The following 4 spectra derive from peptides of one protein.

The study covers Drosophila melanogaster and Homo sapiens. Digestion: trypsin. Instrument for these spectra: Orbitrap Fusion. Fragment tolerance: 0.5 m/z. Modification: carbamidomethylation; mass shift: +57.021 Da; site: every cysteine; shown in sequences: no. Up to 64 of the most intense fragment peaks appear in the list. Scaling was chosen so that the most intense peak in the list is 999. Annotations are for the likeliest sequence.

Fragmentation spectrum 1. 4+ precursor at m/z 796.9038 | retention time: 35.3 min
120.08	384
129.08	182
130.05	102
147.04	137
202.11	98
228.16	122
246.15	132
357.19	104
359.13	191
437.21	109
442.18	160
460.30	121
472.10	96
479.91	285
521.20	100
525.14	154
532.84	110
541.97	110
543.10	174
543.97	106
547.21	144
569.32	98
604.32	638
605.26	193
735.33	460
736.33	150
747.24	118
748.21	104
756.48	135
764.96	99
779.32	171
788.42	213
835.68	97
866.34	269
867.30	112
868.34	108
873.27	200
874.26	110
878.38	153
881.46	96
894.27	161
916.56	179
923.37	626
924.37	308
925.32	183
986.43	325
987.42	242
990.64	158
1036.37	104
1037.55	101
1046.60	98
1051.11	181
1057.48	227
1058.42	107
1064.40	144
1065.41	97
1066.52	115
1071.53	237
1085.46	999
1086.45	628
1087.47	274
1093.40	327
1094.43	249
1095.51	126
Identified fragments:
mz,ion
147.04,y1
246.15,y2
359.13,y3
460.30,y4
547.21,y5
604.32,y6
735.33,y7
866.34,y8
923.37,y9
1036.37,y10
1093.40,y11
779.32,y15(2+)
202.11,b2
873.27,b8
437.21,b8(2+)
986.43,b9
1085.46,b10
916.56,b17(2+)
1046.60,b19(2+)
442.18,y4-H2O
1057.48,a10
120.08,imm F
605.26,y6+i
736.33,y7+i
867.30,y8+i
874.26,b8+i
924.37,y9+i
987.42,b9+i
1086.45,b10+i
1094.43,y11+i
Peptide call: SNTLADRDIVPSEQTFGFLGLGMMGSTIVK 0.99

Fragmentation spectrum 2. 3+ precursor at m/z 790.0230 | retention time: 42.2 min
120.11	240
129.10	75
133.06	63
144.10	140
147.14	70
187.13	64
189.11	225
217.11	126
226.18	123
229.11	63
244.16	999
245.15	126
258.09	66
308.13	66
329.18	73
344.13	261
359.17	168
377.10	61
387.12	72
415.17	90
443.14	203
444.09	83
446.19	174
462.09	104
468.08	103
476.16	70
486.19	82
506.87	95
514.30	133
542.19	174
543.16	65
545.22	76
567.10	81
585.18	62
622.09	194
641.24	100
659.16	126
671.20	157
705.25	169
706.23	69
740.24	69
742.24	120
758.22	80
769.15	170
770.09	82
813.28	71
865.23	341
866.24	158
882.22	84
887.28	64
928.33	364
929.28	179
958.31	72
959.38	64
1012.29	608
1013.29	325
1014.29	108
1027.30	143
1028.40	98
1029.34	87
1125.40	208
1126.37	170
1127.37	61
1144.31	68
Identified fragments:
mz,ion
147.14,y1
244.16,y2
359.17,y3
446.19,y4
545.22,y5
705.25,y6
865.23,y7
1012.29,y8
1125.40,y9
217.11,b2
659.16,b6
758.22,b7
887.28,b8
958.31,b9
1144.31,b11
622.09,b12(2+)
129.10,y1-H2O
226.18,y2-H2O
542.19,b5-H2O
641.24,b6-H2O
740.24,b7-H2O
189.11,a2
120.11,imm F
543.16,b5-H2O+i
706.23,y6+i
866.24,y7+i
1013.29,y8+i
1126.37,y9+i
Peptide call: DTPMDVVEAADVIFCCVSDPK 0.99

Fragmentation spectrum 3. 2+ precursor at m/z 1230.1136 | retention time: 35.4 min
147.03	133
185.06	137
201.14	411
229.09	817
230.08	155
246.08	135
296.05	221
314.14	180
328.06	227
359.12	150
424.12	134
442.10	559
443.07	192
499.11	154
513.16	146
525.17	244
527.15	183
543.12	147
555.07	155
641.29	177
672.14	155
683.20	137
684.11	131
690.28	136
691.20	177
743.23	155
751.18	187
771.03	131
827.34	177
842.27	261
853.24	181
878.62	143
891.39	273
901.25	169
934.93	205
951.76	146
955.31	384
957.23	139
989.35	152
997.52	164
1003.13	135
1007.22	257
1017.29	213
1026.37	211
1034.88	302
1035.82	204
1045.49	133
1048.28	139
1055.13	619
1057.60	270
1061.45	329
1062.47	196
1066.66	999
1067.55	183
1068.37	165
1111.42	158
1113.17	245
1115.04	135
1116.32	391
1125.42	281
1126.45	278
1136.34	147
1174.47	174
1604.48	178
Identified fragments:
mz,ion
147.03,y1
246.08,y2
359.12,y3
955.31,y9
1125.42,y11
1066.66,y20(2+)
1116.32,y21(2+)
229.09,b2
328.06,b3
641.29,b6
1017.29,b9
853.24,b8-NH3
201.14,a2
842.27,a8
989.35,a9
751.18,b7-H2O or y7
Peptide call: DIVPSEQTFGFLGLGM[Oxidation]M[Oxidation]GSTIVK 0.99

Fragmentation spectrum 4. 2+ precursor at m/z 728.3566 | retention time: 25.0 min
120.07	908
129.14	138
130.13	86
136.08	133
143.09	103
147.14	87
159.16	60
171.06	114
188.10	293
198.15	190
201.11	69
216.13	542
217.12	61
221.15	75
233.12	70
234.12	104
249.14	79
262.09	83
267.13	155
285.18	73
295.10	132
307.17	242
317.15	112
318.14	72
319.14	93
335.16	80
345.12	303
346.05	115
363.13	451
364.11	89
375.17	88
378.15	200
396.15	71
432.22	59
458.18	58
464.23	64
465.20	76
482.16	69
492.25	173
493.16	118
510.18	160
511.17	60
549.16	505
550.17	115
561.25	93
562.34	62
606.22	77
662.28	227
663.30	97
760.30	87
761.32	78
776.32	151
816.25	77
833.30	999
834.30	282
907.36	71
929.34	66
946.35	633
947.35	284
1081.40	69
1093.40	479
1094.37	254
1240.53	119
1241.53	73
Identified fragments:
mz,ion
147.14,y1
307.17,y2
378.15,y3
549.16,y5
776.32,y7
833.30,y8
946.35,y9
1093.40,y10
1240.53,y11
216.13,b2
363.13,b3
510.18,b4
907.36,b8
129.14,y1-H2O
816.25,y8-NH3
929.34,y9-NH3
198.15,b2-H2O
345.12,b3-H2O
606.22,b5-NH3
188.10,a2
335.16,a3
482.16,a4
492.25,y4 or b4-H2O
662.28,y6 or b6-H2O
120.07,imm F
364.11,b3+i
511.17,b4+i
550.17,y5+i
834.30,y8+i
947.35,y9+i
1094.37,y10+i
1241.53,y11+i
Peptide call: NTFFLGNIGNACK 0.99

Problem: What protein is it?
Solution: Cytokine-like nuclear factor N-PAC (Ndf, Q8T079, Drosophila melanogaster).

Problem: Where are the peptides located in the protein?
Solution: SNTLADRDIVPSEQTFGFLGLGMMGSTIVK (303-332), DIVPSEQTFGFLGLGMMGSTIVK (310-332), DTPMDVVEAADVIFCCVSDPK (363-383), NTFFLGNIGNACK (472-484).

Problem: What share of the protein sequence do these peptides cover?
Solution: Together they cover 64 out of 602 residues (11%).